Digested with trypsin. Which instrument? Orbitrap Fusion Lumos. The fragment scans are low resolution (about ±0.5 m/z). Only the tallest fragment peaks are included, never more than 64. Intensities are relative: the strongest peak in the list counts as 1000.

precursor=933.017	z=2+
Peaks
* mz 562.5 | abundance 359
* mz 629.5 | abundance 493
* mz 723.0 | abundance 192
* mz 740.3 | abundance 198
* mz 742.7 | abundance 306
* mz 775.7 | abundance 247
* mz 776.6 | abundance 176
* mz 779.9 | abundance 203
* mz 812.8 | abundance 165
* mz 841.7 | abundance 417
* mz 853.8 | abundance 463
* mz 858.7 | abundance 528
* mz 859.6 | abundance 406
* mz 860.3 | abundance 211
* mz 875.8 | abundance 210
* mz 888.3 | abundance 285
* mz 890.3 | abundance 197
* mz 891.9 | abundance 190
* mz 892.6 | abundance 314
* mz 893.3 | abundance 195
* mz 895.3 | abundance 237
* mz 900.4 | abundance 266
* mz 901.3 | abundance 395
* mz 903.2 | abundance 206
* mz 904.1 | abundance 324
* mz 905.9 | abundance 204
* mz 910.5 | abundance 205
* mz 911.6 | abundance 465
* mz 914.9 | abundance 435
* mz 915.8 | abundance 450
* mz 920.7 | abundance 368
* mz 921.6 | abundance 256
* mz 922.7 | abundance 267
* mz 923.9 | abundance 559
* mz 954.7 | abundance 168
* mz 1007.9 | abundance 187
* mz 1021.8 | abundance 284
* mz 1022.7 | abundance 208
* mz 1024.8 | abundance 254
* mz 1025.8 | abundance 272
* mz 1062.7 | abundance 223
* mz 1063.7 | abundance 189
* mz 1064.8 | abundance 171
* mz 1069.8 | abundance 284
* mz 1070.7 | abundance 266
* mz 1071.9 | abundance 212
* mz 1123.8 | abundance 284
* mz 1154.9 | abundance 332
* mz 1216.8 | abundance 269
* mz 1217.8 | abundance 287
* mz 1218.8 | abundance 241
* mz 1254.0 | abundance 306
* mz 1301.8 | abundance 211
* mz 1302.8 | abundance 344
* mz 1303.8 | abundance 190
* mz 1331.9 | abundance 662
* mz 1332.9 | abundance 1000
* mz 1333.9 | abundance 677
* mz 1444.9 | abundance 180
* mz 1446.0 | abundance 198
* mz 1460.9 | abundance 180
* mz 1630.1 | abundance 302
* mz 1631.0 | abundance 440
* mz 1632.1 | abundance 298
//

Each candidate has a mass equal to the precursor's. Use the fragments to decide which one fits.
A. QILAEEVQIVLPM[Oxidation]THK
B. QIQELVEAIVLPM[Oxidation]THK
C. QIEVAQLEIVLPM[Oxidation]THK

B - QIQELVEAIVLPM[Oxidation]THK. Matched b and y ions: 10 for A, 13 for B and 10 for C.

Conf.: 99%
Assignments: 629.5 y5; 742.7 y6; 812.8 y14^2 or a7; 841.7 y7; 860.3 b15^2 or y15-18^2; 911.6 b8; 923.9 p-18^2; 954.7 y8; 1024.8 b9; 1025.8 y9; 1123.8 b10; 1154.9 y10; 1254.0 y11